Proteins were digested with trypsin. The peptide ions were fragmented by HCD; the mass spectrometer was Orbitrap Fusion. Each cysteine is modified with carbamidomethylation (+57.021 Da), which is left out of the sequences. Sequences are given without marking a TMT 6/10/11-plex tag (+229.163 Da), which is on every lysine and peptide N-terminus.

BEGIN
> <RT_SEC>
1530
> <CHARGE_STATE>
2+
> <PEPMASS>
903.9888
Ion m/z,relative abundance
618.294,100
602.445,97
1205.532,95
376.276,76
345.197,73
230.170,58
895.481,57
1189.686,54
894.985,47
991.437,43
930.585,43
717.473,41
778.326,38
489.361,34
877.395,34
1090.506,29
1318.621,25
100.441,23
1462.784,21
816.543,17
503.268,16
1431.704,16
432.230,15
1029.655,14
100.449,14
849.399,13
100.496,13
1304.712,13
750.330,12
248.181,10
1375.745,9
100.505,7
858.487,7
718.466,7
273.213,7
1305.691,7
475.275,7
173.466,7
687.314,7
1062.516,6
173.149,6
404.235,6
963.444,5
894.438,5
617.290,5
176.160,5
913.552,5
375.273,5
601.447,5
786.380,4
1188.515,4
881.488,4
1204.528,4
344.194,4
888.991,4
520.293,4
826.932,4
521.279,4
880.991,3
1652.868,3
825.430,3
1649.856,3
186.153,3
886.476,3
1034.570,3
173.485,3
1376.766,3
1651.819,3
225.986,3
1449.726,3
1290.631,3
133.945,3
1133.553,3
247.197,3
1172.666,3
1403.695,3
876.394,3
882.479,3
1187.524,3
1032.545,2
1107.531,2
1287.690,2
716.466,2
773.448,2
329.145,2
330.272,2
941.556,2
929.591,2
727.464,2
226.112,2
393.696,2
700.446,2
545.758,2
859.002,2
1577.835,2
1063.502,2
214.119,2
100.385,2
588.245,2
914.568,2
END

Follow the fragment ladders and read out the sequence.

The precursor, m/z 903.9888 with charge state 2+, has neutral mass 1805.963 Da.

y ladder, read from the C-terminal end, beginning with water plus a proton (19.018):
y1 376.276: +357.258 = K(+229.16)
y2 489.361: +113.085 = L/I
y3 602.445: +113.084 = L/I
y4 717.473: +115.028 = D
y5 816.543: +99.070 = V
y6 930.585: +114.042 = N
y7 1029.655: +99.070 = V
y8 1189.686: +160.031 = C(+57.02)
y9 1304.712: +115.026 = D
y10 1375.745: +71.033 = A
y11 1462.784: +87.039 = S
Remainder from the last y ion to MH+: 344.19 = a mass that would fit D, after taking off the terminal +229.16

b series, read from the N-terminus, starting from a proton (1.007):
b1 345.197: +344.190 = a mass that would fit D, after taking off the terminal +229.16
b2 432.230: +87.033 = S
b3 503.268: +71.038 = A
b4 618.294: +115.026 = D
b5 778.326: +160.032 = C(+57.02)
b6 877.395: +99.069 = V
b7 991.437: +114.042 = N
b8 1090.506: +99.069 = V
b9 1205.532: +115.026 = D
b10 1318.621: +113.089 = L/I
b11 1431.704: +113.083 = L/I
From the last b ion up to MH+ less water: 357.26 = K(+229.16)

So far the sequence reads {344.190}SADCVNVDLLK, with masses in place of the unread parts. Read L as L or I.

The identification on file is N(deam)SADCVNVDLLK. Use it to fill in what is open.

The gap of 344.190 is (tmt)-N(deam), calculated 344.190.
The peptide's calculated mass is 1805.960 Da.

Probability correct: 0.99
Peaks accounted for: 214.119 = internal VN, 230.170 = intact tag, 329.145 = internal NVD, 345.197 = b(1), 376.276 = y(1), 404.235 = a(2), 432.230 = b(2), 475.275 = a(3), 489.361 = y(2), 503.268 = b(3), 602.445 = y(3), 618.294 = b(4), 700.446 = y(4)-NH3, 717.473 = y(4), 750.330 = a(5), 778.326 = b(5), 816.543 = y(5), 849.399 = a(6), 877.395 = b(6), 894.985 = precursor-H2O^2, 895.481 = precursor-NH3^2, 913.552 = y(6)-NH3, 930.585 = y(6), 963.444 = a(7), 991.437 = b(7), 1029.655 = y(7), 1062.516 = a(8), 1090.506 = b(8), 1172.666 = y(8)-NH3, 1187.524 = b(9)-H2O, 1188.515 = b(9)-NH3, 1189.686 = y(8), 1205.532 = b(9), 1287.690 = y(9)-NH3, 1290.631 = a(10), 1304.712 = y(9), 1318.621 = b(10), 1375.745 = y(10), 1431.704 = b(11), 1462.784 = y(11)